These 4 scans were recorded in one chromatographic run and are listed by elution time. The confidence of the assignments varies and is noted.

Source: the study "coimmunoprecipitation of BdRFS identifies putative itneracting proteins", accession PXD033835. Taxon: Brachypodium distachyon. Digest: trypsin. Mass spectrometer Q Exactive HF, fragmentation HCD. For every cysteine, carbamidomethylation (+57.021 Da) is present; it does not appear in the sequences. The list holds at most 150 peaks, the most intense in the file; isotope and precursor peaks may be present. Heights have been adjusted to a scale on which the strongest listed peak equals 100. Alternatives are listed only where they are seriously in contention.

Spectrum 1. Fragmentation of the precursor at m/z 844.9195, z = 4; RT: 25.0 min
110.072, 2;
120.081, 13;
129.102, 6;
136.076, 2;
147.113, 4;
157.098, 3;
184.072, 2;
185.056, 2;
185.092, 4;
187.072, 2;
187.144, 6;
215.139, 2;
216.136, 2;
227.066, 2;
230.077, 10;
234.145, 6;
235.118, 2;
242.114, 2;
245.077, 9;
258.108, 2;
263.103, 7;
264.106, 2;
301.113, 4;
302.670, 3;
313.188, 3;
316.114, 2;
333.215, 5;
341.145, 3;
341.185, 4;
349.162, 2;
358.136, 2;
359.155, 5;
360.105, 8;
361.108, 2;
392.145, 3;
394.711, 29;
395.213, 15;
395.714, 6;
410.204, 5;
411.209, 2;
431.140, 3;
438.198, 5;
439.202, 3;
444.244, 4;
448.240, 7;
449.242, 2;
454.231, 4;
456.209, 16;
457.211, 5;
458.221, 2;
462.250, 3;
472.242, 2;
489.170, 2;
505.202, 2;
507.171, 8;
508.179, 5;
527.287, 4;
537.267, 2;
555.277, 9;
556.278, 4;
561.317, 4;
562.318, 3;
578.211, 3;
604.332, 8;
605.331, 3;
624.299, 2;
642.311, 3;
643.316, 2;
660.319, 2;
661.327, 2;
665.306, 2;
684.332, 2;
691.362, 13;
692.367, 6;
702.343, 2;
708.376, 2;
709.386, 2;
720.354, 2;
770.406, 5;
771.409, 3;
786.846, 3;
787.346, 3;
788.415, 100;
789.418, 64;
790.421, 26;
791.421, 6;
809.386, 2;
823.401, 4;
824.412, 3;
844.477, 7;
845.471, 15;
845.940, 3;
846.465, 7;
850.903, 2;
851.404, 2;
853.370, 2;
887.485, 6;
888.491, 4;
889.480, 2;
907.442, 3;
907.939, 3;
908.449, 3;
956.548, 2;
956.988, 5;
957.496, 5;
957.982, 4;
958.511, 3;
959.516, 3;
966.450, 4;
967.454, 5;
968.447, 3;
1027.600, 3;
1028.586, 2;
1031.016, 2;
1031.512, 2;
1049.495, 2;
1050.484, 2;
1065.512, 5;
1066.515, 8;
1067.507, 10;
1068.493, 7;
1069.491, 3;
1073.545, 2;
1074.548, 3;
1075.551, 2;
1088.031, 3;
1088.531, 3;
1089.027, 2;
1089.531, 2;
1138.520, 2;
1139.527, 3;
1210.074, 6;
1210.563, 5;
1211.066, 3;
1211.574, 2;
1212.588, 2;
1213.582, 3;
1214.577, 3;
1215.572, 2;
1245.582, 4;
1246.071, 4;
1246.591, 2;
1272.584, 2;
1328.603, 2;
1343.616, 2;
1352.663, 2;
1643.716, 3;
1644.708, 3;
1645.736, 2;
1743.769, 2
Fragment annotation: [(147.113, "y1+"), (234.145, "y2+"), (333.215, "y3+"), (448.240, "y4+"), (604.332, "y6+"), (302.670, "y6++"), (691.362, "y7+"), (788.415, "y8+"), (394.711, "y8++"), (887.485, "y9+"), (444.244, "y9++"), (1073.545, "y11+"), (258.108, "b3+"), (359.155, "b4+"), (472.242, "b5+"), (720.354, "b7+"), (1352.663, "b13+"), (850.903, "b16++"), (907.442, "b17++"), (956.988, "b18++"), (1088.031, "b20++"), (1210.074, "b22++"), (1245.582, "b23++"), (129.102, "y1-H2O+"), (216.136, "y2-H2O+"), (770.406, "y8-H2O+"), (341.145, "b4-H2O+"), (454.231, "b5-H2O+"), (555.277, "b6-H2O+"), (702.343, "b7-H2O+"), (157.098, "internal GV"), (185.092, "internal PS"), (187.072, "internal GE"), (187.144, "internal TI-CO"), (215.139, "internal TI"), (227.066, "internal DE-H2O"), (230.077, "internal N[Deamidated]N"), (235.118, "internal PH"), (242.114, "internal PSG"), (245.077, "internal DE"), (263.103, "internal FD"), (301.113, "internal N[Deamidated]NA"), (316.114, "internal EDA"), (341.185, "internal VPSG"), (349.162, "internal PHN"), (358.136, "internal N[Deamidated]NAG"), (360.105, "internal DED"), (392.145, "internal FDE"), (431.140, "internal DEDA"), (456.209, "internal PSGVD"), (462.250, "internal PHNI"), (507.171, "internal FDED"), (561.317, "internal PHNIV"), (110.072, "H immonium"), (120.081, "F immonium"), (264.106, "internal FD M+1"), (361.108, "internal DED M+1"), (395.213, "y8++ M+1"), (395.714, "y8++ M+2"), (449.242, "y4+ M+1"), (457.211, "internal PSGVD M+1"), (508.179, "internal FDED M+1"), (556.278, "b6-H2O+ M+1"), (562.318, "internal PHNIV M+1"), (605.331, "y6+ M+1"), (692.367, "y7+ M+1"), (771.409, "y8-H2O+ M+1"), (789.418, "y8+ M+1"), (790.421, "y8+ M+2"), (791.421, "y8+ M+3"), (851.404, "b16++ M+1"), (888.491, "y9+ M+1"), (907.939, "b17++ M+1"), (957.496, "b18++ M+1"), (1088.531, "b20++ M+1"), (1089.027, "b20++ M+2"), (1089.531, "b20++ M+3")]
Leading candidate: AGETITFKN[Deamidated]NAGFPHNIVFDEDAVPSGVDVSK
Estimated probability: 0.40
Runners-up: AGETITFKNN[Deamidated]AGFPHNIVFDEDAVPSGVDVSK [0.40]; AGETITFKNNAGFPHN[Deamidated]IVFDEDAVPSGVDVSK [0.10]
The doubt is over which residue is modified.

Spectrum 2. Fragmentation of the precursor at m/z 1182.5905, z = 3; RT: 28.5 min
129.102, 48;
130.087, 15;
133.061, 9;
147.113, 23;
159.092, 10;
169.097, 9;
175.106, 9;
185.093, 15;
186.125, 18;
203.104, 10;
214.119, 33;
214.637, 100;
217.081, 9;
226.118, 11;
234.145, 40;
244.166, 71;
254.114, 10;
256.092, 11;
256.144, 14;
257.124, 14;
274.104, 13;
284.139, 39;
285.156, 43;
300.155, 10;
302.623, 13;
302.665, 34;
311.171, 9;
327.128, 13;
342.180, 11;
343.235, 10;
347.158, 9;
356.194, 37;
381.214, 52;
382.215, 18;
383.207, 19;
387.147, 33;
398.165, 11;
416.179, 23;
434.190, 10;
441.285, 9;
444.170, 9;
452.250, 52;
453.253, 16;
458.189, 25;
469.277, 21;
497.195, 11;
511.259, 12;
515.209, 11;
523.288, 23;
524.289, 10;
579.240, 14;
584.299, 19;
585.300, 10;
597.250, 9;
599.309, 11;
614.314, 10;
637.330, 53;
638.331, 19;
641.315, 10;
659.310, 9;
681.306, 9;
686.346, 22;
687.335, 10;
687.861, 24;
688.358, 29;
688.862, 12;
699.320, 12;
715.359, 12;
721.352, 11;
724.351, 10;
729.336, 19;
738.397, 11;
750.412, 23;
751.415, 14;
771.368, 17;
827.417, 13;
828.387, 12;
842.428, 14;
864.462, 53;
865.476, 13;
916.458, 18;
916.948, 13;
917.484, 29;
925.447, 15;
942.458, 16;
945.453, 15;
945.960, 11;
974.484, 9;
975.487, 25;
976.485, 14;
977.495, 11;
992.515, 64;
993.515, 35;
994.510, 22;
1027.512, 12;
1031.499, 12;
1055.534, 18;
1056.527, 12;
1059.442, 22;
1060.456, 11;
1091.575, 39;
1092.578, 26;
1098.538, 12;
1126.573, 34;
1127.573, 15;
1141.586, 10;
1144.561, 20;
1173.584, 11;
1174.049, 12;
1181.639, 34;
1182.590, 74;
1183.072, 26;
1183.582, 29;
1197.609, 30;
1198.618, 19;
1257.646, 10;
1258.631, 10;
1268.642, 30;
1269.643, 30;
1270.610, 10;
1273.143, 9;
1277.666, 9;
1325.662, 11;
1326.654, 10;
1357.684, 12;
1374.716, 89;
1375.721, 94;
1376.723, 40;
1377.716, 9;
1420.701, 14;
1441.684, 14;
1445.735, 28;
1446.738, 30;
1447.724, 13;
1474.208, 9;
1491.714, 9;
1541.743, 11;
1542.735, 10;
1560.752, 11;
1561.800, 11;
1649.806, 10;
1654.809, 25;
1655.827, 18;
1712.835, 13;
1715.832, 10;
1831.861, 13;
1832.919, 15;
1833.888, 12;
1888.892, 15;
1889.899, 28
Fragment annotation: [(147.113, "y1+"), (234.145, "y2+"), (381.214, "y3+"), (452.250, "y4+"), (523.288, "y5+"), (637.330, "y6+"), (750.412, "y7+"), (864.462, "y8+"), (992.515, "y9+"), (1091.575, "y10+"), (1277.666, "y11+"), (1374.716, "y12+"), (687.861, "y12++"), (1445.735, "y13+"), (1560.752, "y14+"), (1831.861, "y17+"), (916.458, "y17++"), (1888.892, "y18+"), (1173.584, "y23++"), (285.156, "b3+"), (356.194, "b4+"), (469.277, "b5+"), (584.299, "b6+"), (827.417, "b8+"), (942.458, "b9+"), (1055.534, "b10+"), (1126.573, "b11+"), (1197.609, "b12+"), (599.309, "b12++"), (1268.642, "b13+"), (1325.662, "b14+"), (1541.743, "b16+"), (771.368, "b16++"), (1654.809, "b17+"), (130.087, "y1-NH3+"), (975.487, "y9-NH3+"), (1357.684, "y12-NH3+"), (129.102, "a2+"), (169.097, "internal AP"), (185.093, "internal PS"), (214.119, "internal AAA"), (217.081, "internal DT"), (256.092, "internal GDT-H2O"), (256.144, "internal PW-CO"), (257.124, "internal GQA"), (274.104, "internal GDT"), (284.139, "internal PW"), (300.155, "internal AID"), (383.207, "internal PWV"), (458.189, "internal PSSDA"), (738.397, "internal PWVQNI"), (159.092, "W immonium"), (382.215, "y3+ M+1"), (453.253, "y4+ M+1"), (524.289, "y5+ M+1"), (585.300, "b6+ M+1"), (638.331, "y6+ M+1"), (688.358, "y12++ M+1"), (688.862, "y12++ M+2"), (751.415, "y7+ M+1"), (976.485, "y9-NH3+ M+1"), (977.495, "y9-NH3+ M+2"), (993.515, "y9+ M+1"), (994.510, "y9+ M+2"), (1092.578, "y10+ M+1"), (1127.573, "b11+ M+1"), (1198.618, "b12+ M+1"), (1269.643, "b13+ M+1"), (1326.654, "b14+ M+1"), (1375.721, "y12+ M+1"), (1376.723, "y12+ M+2"), (1377.716, "y12+ M+3"), (1446.738, "y13+ M+1"), (1542.735, "b16+ M+1"), (1655.827, "b17+ M+1"), (1889.899, "y18+ M+1")]
Leading candidate: VGQAIDKDDLAAAGDTLGPSSDAPWVQNINAAFSK picked at isotope +3
Estimated probability: 0.99

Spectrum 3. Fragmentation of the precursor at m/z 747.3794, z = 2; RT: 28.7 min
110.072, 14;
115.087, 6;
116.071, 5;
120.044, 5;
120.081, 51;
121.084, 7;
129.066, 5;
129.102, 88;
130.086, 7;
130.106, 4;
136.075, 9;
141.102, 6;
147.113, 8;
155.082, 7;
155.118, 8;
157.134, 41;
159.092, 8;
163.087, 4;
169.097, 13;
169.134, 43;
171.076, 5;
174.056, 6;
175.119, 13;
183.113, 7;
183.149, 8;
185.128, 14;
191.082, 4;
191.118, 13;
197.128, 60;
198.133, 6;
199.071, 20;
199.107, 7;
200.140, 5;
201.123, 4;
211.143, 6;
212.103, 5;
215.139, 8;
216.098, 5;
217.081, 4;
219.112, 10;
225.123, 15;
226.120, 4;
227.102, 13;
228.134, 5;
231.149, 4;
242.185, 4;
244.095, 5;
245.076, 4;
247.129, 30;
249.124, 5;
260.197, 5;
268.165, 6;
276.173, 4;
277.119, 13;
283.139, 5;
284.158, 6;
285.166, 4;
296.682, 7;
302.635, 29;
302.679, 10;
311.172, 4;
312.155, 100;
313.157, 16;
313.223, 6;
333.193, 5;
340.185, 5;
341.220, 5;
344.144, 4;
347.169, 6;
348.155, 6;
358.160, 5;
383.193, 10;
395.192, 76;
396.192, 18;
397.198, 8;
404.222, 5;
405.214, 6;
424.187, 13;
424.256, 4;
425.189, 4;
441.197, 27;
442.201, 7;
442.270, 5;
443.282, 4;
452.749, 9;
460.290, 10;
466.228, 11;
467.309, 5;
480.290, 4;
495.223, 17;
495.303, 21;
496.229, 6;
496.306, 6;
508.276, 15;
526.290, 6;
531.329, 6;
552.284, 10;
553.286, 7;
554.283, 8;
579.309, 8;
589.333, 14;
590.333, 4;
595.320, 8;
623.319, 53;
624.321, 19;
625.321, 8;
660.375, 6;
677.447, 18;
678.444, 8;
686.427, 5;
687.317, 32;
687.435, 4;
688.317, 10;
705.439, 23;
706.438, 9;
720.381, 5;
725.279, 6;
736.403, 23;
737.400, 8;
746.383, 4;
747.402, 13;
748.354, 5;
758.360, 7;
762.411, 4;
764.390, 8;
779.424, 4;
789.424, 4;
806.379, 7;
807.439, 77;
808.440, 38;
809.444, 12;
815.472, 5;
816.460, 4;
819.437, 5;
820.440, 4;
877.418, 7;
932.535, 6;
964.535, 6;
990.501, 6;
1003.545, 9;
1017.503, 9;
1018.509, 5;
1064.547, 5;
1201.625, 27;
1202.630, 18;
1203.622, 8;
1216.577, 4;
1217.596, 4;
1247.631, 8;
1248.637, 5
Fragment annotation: [(247.129, "y2+"), (687.317, "y6+"), (758.360, "y7+"), (185.128, "b2+"), (313.223, "b3+"), (460.290, "b4+"), (589.333, "b5+"), (736.403, "b6+"), (807.439, "b7+"), (404.222, "b7++"), (452.749, "b8++"), (1247.631, "b11+"), (358.160, "y3-H2O+"), (789.424, "b7-H2O+"), (157.134, "a2+"), (268.165, "internal APV"), (312.155, "internal PVD"), (344.144, "internal VDT[Formyl]"), (348.155, "internal EFA"), (383.193, "internal APVD"), (405.214, "internal KFE"), (424.187, "internal FEF"), (441.197, "internal PVDT[Formyl]"), (495.223, "internal FEFA"), (552.284, "internal KFEF"), (554.283, "internal PVDT[Formyl]I"), (120.081, "F immonium"), (121.084, "F immonium M+1"), (313.157, "internal PVD M+1"), (425.189, "internal FEF M+1"), (442.201, "internal PVDT[Formyl] M+1"), (496.229, "internal FEFA M+1"), (553.286, "internal KFEF M+1"), (590.333, "b5+ M+1"), (688.317, "y6+ M+1"), (808.440, "b7+ M+1"), (809.444, "b7+ M+2"), (1248.637, "b11+ M+1")]
Leading candidate: AIKFEFAPVDT[Formyl]ID
Estimated probability: 0.90

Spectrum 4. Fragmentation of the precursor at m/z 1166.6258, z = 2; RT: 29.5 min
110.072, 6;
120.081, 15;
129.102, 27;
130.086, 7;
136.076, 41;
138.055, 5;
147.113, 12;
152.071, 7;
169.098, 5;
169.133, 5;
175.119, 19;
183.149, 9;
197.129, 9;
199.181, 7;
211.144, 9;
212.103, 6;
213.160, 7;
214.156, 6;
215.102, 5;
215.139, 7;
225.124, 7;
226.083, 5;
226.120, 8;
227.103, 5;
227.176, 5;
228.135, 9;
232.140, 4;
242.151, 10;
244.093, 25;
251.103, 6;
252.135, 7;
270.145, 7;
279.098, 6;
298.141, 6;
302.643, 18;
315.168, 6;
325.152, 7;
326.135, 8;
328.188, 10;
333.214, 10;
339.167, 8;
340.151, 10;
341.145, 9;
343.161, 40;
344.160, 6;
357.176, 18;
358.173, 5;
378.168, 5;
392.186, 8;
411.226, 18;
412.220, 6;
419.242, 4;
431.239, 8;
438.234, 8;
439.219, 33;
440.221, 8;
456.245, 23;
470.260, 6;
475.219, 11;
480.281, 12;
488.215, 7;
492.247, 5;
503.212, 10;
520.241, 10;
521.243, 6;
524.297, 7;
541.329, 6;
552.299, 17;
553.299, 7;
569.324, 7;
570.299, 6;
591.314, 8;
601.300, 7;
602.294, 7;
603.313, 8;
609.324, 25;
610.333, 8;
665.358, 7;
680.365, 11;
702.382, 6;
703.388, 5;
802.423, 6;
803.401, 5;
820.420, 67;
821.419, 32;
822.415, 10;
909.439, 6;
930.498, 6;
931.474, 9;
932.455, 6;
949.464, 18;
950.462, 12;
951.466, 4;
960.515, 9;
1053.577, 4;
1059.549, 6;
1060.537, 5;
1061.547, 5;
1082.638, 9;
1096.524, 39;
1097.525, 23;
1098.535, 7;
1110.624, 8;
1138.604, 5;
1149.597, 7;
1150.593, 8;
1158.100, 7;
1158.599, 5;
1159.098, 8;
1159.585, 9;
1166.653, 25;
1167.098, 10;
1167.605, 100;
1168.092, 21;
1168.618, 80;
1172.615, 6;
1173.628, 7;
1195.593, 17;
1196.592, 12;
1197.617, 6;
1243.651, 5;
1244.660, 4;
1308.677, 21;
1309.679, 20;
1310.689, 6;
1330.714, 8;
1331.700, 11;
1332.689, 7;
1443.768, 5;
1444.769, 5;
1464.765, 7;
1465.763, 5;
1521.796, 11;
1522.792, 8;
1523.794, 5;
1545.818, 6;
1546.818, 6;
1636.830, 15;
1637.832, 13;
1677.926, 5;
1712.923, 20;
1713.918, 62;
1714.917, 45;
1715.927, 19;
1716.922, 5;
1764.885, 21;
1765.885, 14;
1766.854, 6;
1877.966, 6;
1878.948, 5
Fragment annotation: [(175.119, "y1+"), (232.140, "y2+"), (431.239, "y4+"), (603.313, "y6+"), (702.382, "y7+"), (930.498, "y9+"), (1059.549, "y10+"), (1172.615, "y11+"), (1243.651, "y12+"), (1330.714, "y13+"), (1443.768, "y14+"), (1712.923, "y17+"), (242.151, "b2+"), (357.176, "b3+"), (520.241, "b4+"), (1159.585, "b11+"), (225.124, "b2-NH3+"), (339.167, "b3-H2O+"), (340.151, "b3-NH3+"), (503.212, "b4-NH3+"), (601.300, "b5-H2O+"), (602.294, "b5-NH3+"), (214.156, "a2+"), (492.247, "a4+"), (136.076, "Y immonium"), (521.243, "b4+ M+1"), (703.388, "y7+ M+1"), (1173.628, "y11+ M+1"), (1244.660, "y12+ M+1"), (1444.769, "y14+ M+1"), (1713.918, "y17+ M+1"), (1714.917, "y17+ M+2"), (1715.927, "y17+ M+3")]
Leading candidate: QLDYVPATISALEEVVTAAQGR picked at isotope +1
Estimated probability: 0.99